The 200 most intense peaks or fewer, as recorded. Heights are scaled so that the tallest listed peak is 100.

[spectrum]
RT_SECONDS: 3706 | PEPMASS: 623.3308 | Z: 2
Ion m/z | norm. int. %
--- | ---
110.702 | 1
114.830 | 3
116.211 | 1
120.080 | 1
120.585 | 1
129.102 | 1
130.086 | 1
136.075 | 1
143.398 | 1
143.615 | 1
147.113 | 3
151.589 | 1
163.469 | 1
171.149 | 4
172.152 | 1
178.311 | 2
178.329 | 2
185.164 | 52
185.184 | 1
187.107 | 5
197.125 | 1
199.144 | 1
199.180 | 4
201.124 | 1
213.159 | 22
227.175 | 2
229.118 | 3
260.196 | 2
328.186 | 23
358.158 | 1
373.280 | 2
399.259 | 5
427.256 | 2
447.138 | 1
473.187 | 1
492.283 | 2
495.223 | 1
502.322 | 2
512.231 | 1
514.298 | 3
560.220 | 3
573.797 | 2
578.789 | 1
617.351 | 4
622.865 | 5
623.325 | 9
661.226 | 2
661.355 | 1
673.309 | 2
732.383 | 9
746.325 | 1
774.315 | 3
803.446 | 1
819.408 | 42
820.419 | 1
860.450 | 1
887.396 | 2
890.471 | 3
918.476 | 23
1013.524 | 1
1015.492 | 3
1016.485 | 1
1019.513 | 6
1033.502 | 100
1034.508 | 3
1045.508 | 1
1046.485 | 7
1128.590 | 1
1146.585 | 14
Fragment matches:
y1-H2O 129.102
y1-NH3 130.086
y1 147.113
a2 185.164
internal VS 187.107
internal LL-CO 199.180
internal LD-CO 201.124
b2 213.159
internal LL 227.175
internal LD 229.118
y2 260.196
b3 328.186
internal DEL 358.158
y3 373.280
a4 399.259
b4 427.256
internal SDDE 447.138
internal DDEL 473.187
y4 502.322
y10 2+ 573.797
y5 617.351
y6 732.383
y7 819.408
y7 iso1 820.419
y8 918.476
y9-H2O 1015.492
y9 1033.502
y9 iso1 1034.508
y10 1146.585
Sequences that fit:
* VLDVSDDELLK: 0.99
Modifications: none | Bonds covered: 10 of 10 | Observed mass: 1244.647 Da

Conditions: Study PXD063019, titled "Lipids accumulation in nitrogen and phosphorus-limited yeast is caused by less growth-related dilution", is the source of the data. The study's record names Yarrowia lipolytica and Rhodotorula toruloides. The sample: strain: IFO0880; material: cells; method: label-free data-dependent acquisition, Orbitrap Fusion Lumos. Protease: trypsin. Fragmentation mode: HCD.